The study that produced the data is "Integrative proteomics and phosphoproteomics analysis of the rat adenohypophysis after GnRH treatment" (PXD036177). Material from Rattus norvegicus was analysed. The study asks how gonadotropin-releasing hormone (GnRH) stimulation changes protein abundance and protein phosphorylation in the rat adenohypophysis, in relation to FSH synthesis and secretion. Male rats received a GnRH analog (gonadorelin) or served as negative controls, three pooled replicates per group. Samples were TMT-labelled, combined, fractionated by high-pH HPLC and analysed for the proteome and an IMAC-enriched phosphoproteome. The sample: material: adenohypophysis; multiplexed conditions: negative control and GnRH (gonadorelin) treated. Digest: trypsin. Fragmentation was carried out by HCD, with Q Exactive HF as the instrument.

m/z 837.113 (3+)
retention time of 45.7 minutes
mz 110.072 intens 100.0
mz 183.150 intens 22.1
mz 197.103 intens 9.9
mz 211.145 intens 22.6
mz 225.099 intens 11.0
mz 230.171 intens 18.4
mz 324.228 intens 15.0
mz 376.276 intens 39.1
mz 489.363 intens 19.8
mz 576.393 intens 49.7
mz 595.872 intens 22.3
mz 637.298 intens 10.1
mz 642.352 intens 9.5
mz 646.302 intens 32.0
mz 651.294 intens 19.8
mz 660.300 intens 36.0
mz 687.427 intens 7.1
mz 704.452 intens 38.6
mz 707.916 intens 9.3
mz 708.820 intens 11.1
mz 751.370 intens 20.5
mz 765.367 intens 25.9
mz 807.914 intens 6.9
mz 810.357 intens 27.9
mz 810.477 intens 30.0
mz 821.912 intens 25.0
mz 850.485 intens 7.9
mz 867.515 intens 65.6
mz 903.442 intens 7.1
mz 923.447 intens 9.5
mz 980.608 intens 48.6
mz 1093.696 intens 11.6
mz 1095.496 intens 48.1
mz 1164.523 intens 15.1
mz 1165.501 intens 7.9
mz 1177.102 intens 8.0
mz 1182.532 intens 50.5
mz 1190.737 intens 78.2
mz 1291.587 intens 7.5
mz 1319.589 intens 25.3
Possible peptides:
1. (tmt)-GTFC(cam)DLGDSHPILYQSLK(tmt) (firm)
Modifications: a TMT 6/10/11-plex tag on the N-terminus, carbamidomethylation on C4 and a TMT 6/10/11-plex tag on K18; Chemical formula: C107[13C]8H179N25[15N]2O33S; Calculated mass: 2508.3088 Da; Matched intensity: 83%; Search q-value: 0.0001; Observed mass: 2508.317 Da; Order not shown by the fragments: G1-D5, G7-D8
Interpreted peaks:
mz 110.072 intens 100.0 imm(H)
mz 183.150 intens 22.1 int. PI-CO
mz 197.103 intens 9.9 int. SH-CO
mz 211.145 intens 22.6 int. PI
mz 225.099 intens 11.0 int. SH
mz 230.171 intens 18.4 intact tag
mz 324.228 intens 15.0 int. PIL
mz 376.276 intens 39.1 y1
mz 489.363 intens 19.8 y2
mz 576.393 intens 49.7 y3
mz 595.872 intens 22.3 y8 2+
mz 637.298 intens 10.1 unassigned
mz 642.352 intens 9.5 unassigned
mz 646.302 intens 32.0 unassigned
mz 651.294 intens 19.8 b10-H2O 2+
mz 660.300 intens 36.0 b10 2+
mz 687.427 intens 7.1 y4-NH3
mz 704.452 intens 38.6 y4
mz 707.916 intens 9.3 y10 2+
mz 708.820 intens 11.1 b11 2+
mz 751.370 intens 20.5 unassigned
mz 765.367 intens 25.9 b12 2+
mz 807.914 intens 6.9 unassigned
mz 810.357 intens 27.9 unassigned
mz 810.477 intens 30.0 unassigned
mz 821.912 intens 25.0 b13 2+
mz 850.485 intens 7.9 y13 2+
mz 867.515 intens 65.6 y5
mz 903.442 intens 7.1 b14 2+
mz 923.447 intens 9.5 b6
mz 980.608 intens 48.6 y6
mz 1093.696 intens 11.6 unassigned
mz 1095.496 intens 48.1 b8
mz 1164.523 intens 15.1 b9-H2O
mz 1165.501 intens 7.9 unassigned
mz 1177.102 intens 8.0 unassigned
mz 1182.532 intens 50.5 b9
mz 1190.737 intens 78.2 y8
mz 1291.587 intens 7.5 unassigned
mz 1319.589 intens 25.3 b10